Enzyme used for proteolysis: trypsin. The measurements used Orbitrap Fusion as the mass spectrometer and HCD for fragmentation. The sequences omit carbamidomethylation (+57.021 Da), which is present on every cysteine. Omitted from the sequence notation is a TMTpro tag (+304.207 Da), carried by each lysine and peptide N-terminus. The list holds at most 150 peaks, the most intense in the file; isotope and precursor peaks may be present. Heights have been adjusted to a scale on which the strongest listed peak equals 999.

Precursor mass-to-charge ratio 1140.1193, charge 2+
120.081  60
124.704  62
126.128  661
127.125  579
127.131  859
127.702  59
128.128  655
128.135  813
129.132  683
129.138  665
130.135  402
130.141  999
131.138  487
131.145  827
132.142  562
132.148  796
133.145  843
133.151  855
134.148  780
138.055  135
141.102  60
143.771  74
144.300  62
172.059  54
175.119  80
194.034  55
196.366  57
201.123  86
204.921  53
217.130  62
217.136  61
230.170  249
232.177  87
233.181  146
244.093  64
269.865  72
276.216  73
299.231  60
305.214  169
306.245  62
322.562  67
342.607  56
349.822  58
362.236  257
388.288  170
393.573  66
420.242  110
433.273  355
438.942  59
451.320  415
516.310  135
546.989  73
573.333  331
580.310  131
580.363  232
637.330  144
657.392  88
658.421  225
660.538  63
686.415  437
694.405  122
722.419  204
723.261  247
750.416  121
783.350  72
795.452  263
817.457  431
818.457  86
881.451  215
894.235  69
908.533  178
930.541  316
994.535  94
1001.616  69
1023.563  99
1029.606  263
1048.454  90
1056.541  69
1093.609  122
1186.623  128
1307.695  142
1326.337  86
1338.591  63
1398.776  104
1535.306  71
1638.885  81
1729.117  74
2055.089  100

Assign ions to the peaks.
126.128: reporter ion, 127.125: reporter ion, 127.131: reporter ion, 128.128: reporter ion, 128.135: reporter ion, 129.132: reporter ion, 129.138: reporter ion, 130.135: reporter ion, 130.141: reporter ion, 131.138: reporter ion, 131.145: reporter ion, 132.142: reporter ion, 132.148: reporter ion, 133.145: reporter ion, 133.151: reporter ion, 134.148: reporter ion, 305.214: whole tag, 362.236: b1, 433.273: b2, 451.320: y1, 516.310: b3-CH4SO, 573.333: b4-CH4SO, 580.310: b3, 580.363: y2, 637.330: b4, 686.415: b5-CH4SO, 694.405: y3, 722.419: a5, 750.416: b5, 795.452: y4, 817.457: b6-CH4SO, 818.457: b6-CH4SO+i, 881.451: b6, 908.533: y5, 930.541: b7-CH4SO, 994.535: b7, 1023.563: y6, 1029.606: b8-CH4SO, 1093.609: b8, 1186.623: y7, 1307.695: b10-CH4SO, 1398.776: y9

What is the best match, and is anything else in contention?
GAM[Oxidation]GIMLVYDITNEK
Estimated probability: 99%
Not ruled out: nothing close

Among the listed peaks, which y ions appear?
y1, y2, y3, y4, y5, y6, y7 and y9.

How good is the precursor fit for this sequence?
The calculated m/z equals 1140.1172; accordingly, the error equals +1.9 ppm.